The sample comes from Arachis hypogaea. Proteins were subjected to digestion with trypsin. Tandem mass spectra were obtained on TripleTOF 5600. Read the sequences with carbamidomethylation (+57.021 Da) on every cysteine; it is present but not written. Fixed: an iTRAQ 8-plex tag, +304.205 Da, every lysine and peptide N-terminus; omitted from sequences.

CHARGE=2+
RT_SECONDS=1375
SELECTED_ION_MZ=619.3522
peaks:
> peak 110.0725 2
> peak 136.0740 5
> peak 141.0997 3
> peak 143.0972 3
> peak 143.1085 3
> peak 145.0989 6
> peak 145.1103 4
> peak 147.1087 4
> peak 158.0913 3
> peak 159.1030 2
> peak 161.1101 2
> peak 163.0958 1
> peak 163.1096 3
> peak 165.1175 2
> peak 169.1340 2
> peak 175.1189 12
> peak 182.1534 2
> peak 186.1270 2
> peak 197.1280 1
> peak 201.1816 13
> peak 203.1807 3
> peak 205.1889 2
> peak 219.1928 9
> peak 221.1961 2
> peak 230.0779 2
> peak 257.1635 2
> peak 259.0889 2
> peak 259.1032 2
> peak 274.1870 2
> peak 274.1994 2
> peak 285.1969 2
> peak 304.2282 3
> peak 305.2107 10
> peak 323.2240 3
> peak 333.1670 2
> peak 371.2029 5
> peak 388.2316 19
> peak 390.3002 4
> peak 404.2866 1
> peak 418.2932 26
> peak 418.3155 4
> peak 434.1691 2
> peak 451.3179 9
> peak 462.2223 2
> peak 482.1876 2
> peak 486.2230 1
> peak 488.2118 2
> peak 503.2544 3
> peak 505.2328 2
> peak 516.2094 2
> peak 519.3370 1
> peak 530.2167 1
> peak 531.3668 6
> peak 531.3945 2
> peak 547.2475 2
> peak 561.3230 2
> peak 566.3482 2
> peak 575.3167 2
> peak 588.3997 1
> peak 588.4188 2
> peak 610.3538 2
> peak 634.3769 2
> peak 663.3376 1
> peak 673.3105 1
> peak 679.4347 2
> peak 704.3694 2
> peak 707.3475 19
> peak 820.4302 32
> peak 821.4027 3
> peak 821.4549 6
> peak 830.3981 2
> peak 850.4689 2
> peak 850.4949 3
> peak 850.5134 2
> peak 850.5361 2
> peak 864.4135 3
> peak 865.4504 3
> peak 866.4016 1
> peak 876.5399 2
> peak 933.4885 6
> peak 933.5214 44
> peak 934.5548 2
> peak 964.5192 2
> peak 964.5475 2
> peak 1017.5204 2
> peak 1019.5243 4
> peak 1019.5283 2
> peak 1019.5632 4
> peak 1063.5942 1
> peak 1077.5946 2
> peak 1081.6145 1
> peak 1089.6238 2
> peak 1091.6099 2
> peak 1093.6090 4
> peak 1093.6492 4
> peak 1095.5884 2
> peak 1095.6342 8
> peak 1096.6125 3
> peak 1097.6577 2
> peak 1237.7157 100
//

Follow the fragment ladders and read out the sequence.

Precursor at m/z 619.3522 and 2+, hence neutral mass 1236.690 Da.

y series (read from the C-terminus; start 19.018, water plus a proton):
y1 175.1189: +156.1011 = R
y2 274.1870: +99.0681 = V
y3 388.2316: +114.0446 = N
y4 503.2544: +115.0228 = D
y6 707.3475: +204.0931 = a gap that fits F + G (order open)
y7 820.4302: +113.0827 = L/I
The last y ion falls 417.27 short of MH+, which corresponds to L/I with the terminal +304.21

Reading from the N-terminal end, the b series starts at a proton (1.007):
b1 418.2932: +417.2859 = L/I with the terminal +304.21
b3 588.3997: +170.1065 = a gap that fits A + V, or G + L/I (order open)
b5 850.4949: +262.0952 = a gap that fits D + F, or M + M (order open)
b6 964.5475: +114.0526 = N
From the final b ion to the whole peptide (MH+ minus water): 255.14 = a gap that this step does not resolve

Across the two ladders, b 588.3997 to the complement of y 707.3475: 57.04 = G
Across the two ladders, b 588.3997 to the complement of y 503.2544: 147.05 = F

Answer: the peptide is IIGFDNVR, with calculated mass 1236.713 Da. Telling L from I takes more than these masses.

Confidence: firm
Matched peaks: 158.0913 = y1-NH3 | 175.1189 = y1 | 257.1635 = y2-NH3 | 274.1870 = y2 | 305.2107 = intact tag | 371.2029 = y3-NH3 | 388.2316 = y3 | 390.3002 = a1 | 418.2932 = b1 | 434.1691 = GFDN internal | 486.2230 = y4-NH3 | 503.2544 = y4 | 588.3997 = b3 | 610.3538 = prec-H2O++ | 707.3475 = y6 | 820.4302 = y7 | 850.4949 = b5 | 964.5475 = b6 | 1063.5942 = b7 | 1237.7157 = prec